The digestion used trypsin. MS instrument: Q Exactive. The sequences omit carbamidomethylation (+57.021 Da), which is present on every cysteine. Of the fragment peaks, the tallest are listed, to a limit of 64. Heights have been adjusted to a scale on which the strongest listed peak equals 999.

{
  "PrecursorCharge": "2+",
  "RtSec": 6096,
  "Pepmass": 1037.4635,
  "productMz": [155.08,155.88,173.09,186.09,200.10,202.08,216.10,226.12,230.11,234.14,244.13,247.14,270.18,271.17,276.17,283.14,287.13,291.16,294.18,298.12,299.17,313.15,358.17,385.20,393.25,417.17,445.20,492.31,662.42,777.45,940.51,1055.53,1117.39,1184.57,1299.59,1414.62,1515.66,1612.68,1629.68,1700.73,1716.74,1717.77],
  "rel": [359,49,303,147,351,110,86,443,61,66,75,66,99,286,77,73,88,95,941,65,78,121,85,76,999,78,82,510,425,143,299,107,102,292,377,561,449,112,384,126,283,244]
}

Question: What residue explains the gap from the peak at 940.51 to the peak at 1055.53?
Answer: The separation is 115.02, consistent with aspartate (D) at residue mass 115.03.

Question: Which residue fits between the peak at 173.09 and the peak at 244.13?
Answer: Measured gap 71.04 versus residue mass 71.04: a match to alanine (A).

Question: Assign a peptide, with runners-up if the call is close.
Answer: ATANSNTDDEDYDGLVVFK, confident

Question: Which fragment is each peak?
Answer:
155.08	b2-H2O+
173.09	b2+
186.09	internal AN
202.08	internal NS
216.10	internal NT
226.12	b3-H2O+
244.13	b3+
247.14	internal VF
270.18	internal GLV
276.17	y2-H2O+
287.13	internal TAN
294.18	y2+
358.17	b4+
393.25	y3+
445.20	b5+
492.31	y4+
662.42	y6+
777.45	y7+
940.51	y8+
1055.53	y9+
1117.39	b11-NH3+
1184.57	y10+
1299.59	y11+
1414.62	y12+
1515.66	y13+
1612.68	y14-NH3+
1716.74	y15+

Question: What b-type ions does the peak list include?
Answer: b2, b3, b4 and b5.